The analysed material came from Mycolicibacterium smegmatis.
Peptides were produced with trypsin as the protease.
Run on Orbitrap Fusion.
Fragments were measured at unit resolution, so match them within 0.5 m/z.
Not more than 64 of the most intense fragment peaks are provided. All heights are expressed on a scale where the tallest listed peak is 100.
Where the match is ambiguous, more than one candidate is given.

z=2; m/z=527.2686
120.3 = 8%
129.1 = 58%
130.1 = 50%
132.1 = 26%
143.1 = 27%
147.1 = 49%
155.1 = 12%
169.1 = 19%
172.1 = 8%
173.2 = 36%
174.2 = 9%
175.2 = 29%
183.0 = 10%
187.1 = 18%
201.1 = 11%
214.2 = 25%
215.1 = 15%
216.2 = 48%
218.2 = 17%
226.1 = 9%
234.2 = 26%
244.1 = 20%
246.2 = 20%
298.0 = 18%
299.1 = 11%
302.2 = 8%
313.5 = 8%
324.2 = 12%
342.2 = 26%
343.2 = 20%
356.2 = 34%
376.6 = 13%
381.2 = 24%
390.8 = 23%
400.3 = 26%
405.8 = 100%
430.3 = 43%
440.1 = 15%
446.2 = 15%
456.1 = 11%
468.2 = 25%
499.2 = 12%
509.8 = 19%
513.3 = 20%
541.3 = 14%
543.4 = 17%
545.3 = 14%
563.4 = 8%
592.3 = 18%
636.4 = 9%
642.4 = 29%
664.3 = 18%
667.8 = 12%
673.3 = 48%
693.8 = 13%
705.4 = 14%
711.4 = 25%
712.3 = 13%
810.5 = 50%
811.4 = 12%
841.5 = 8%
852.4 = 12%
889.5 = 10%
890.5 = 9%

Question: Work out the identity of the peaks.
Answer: y1-H2O at 129.1 | y1 at 147.1 | a2 at 216.2 | b2-H2O at 226.1 | b2 at 244.1 | y2 at 246.2 | y3 at 343.2 | b6(2+) at 356.2 | b3 at 381.2 | y4 at 400.3 | y7(2+) at 405.8 | y5 at 513.3 | b4 at 541.3 | b5-H2O at 636.4 | y6 at 673.3 | b6 at 711.4 | b6 M+1 at 712.3 | y7 at 810.5 | y7 M+1 at 811.4

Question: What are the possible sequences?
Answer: GWHC(cam)LGPVK
Certainty: very strong, 99%

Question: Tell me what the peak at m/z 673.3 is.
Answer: m/z 673.3 corresponds to y6, i.e. the last 6 residues (CLGPVK), charge 1+.

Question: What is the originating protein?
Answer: 3-ketosteroid-9-alpha-monooxygenase, oxygenase component (kshA, A0R4R3), residues 23 to 31.

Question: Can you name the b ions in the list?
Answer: b2, b3, b4 and b6.